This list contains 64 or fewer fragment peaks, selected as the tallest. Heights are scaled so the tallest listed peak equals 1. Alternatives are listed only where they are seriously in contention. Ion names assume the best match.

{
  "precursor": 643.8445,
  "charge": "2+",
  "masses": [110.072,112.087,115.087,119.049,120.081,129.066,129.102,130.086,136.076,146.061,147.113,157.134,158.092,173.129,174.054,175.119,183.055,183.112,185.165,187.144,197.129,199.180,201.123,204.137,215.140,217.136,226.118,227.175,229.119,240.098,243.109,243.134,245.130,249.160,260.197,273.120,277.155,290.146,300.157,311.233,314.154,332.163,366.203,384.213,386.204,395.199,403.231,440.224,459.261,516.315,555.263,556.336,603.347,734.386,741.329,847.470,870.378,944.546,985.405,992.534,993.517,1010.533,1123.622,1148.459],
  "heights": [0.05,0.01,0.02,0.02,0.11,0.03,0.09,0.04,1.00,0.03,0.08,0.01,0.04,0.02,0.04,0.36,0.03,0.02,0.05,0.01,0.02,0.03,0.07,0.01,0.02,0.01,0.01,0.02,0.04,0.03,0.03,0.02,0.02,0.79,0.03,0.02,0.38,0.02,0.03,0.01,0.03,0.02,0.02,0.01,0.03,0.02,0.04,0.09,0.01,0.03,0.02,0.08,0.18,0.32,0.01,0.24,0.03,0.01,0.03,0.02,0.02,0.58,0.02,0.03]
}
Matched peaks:
- y1 +R, 175.12
- y2 +D, 290.15
- y3 +L, 403.23
- y4 +L, 516.32
- y5 +S, 603.35
- y6 +M, 734.39
- y7 +L, 847.47
- y8 +Y, 1010.53
- y9 +I, 1123.62
- b2 +YI, 277.16
- y1-NH3, 158.09
- y2-NH3, 273.12
- y3-NH3, 386.20
- y8-NH3, 993.52
- a2, 249.16
- SL-CO internal, 173.13
- SL-H2O internal, 183.11
- LL-CO internal, 199.18
- SL internal, 201.12
- LM-CO internal, 217.14
- LL internal, 227.18
- LD internal, 229.12
- LM internal, 245.13
- LMS-H2O internal, 314.15
- LMS internal, 332.16
- R-NH3 immonium, 112.09
- Y immonium, 136.08
Proposed peptide: YIYLMSLLDR, 99%
Modifications: none
Formula: C60H95N13O16S
Monoisotopic mass: 1285.6740 Da
Mass error: +0.3 ppm
Explained intensity: 78%
Bonds covered: 9 of 9
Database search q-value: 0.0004

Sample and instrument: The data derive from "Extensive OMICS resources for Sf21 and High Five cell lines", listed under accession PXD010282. The study's record names Spodoptera frugiperda and Trichoplusia ni. Sample conditions: strain: Sf21; material: cells; extract: tryptic peptides, high pH reversed-phase prefractionated; method: MaxQuant Andromeda peak list, HCD FTMS. Proteolysis was carried out with trypsin. The software merged each recognised isotope cluster into one peak at charge 1.